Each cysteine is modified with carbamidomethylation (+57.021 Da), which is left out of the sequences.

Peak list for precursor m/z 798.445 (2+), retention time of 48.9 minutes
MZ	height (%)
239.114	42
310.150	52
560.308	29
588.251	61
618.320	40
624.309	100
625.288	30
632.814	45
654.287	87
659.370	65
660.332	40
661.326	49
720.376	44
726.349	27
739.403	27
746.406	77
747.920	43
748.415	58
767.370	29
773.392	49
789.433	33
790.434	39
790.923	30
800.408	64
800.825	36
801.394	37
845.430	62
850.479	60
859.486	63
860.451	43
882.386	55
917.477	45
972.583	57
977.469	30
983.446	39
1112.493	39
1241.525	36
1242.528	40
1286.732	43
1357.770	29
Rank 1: THASNLLLSVNE[Methyl]VGK, probability 80%
Assigned peaks: 560.308 = y5 | 659.370 = y6 | 746.406 = y7 | 859.486 = y8 | 972.583 = y9 | 1286.732 = y12 | 1357.770 = y13 | 747.920 = y14++ | 239.114 = b2 | 310.150 = b3 | 624.309 = b6 | 850.479 = b8 | 739.403 = y14-NH3++ | 720.376 = b7-NH3 | 789.433 = p-H2O++ | 748.415 = y14++ 13C

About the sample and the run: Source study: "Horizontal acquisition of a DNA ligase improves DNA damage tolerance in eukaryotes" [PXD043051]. The biological material was derived from Adineta vaga. The sample: material: whole animal soluble protein extract. The proteins had been digested by trypsin. These spectra were measured on timsTOF Pro.